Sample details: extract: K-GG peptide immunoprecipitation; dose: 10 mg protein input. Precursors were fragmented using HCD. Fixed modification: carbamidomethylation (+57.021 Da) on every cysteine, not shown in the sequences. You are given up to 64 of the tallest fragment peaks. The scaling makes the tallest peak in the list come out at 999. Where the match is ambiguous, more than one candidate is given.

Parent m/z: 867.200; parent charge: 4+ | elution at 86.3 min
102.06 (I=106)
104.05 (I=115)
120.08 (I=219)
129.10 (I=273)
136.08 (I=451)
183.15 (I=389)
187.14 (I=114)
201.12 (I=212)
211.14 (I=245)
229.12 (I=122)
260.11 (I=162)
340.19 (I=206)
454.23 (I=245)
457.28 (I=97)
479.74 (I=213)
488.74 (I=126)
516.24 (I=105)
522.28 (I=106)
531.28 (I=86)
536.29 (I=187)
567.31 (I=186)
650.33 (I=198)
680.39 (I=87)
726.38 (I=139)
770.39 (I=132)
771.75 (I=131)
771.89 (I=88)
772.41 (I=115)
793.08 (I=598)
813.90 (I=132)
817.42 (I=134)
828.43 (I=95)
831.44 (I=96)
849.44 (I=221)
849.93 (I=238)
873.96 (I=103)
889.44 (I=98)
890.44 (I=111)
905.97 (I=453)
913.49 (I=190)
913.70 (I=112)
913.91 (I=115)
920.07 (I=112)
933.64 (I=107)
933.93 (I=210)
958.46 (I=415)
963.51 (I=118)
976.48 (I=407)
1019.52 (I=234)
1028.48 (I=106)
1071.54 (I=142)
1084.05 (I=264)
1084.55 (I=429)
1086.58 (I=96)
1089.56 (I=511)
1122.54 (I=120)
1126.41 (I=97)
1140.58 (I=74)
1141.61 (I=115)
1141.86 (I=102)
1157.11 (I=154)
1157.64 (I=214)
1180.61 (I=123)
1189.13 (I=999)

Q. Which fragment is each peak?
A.
102.06: imm(E)
104.05: imm(M)
120.08: imm(F)
136.08: imm(Y)
183.15: int PL-28
201.12: int SI
211.14: int PL
229.12: int VE
340.19: int PIE
454.23: int DQPL
479.74: b(9)-18(2+)
488.74: b(9)(2+)
516.24: b(5)
536.29: y(4)
680.39: int PIENIL
726.38: b(7)
770.39: y(6)
771.89: b(14)(2+)
793.08: y(20)(3+)
813.90: y(13)(2+)
817.42: y(14)-64(2+)
828.43: b(15)(2+)
849.44: y(14)(2+)
873.96: y(15)-64(2+)
889.44: b(8)
905.97: y(15)(2+)
958.46: b(9)-18
976.48: b(9)
1019.52: y(17)(2+)
1028.48: y(8)
1071.54: b(10)-18
1084.05: y(18)(2+)
1084.55: y(18)(2+) isotope
1089.56: b(10)
1140.58: y(19)(2+)
1157.11: y(20)-64(2+)
1180.61: y(20)-17(2+)
1189.13: y(20)(2+)

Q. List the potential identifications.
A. SKGDQPLYSIPIENILAVEKLEEESFKM(ox)KN - 0.99

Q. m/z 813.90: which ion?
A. Peak m/z 813.90 -> y(13)(2+): the last 13 residues (VEKLEEESFKMKN), charge 2+.

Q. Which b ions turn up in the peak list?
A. b5, b7, b8, b9, b10, b14 and b15.

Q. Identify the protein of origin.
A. Ras GTPase-activating protein 3 (RASA3, Q14644), residues 615 to 644.